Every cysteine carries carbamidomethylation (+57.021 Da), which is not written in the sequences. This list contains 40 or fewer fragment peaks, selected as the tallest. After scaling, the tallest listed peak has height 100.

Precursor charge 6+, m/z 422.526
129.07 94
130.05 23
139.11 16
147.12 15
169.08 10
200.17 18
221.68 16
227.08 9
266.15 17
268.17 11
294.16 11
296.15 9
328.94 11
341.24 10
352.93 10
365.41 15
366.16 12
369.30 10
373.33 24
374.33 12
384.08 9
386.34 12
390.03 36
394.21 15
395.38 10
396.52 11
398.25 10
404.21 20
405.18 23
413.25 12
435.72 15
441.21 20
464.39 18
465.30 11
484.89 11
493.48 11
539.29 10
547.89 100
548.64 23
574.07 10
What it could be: no confident match

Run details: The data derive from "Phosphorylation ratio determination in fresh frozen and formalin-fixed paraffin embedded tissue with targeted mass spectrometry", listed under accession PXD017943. The sample material stems from Homo sapiens. Experimental condition: material: fresh frozen brain tissue; clinical group: normal brain. These spectra were measured on Orbitrap Fusion Lumos. Fragment masses are of low resolution, good to about 0.5 m/z.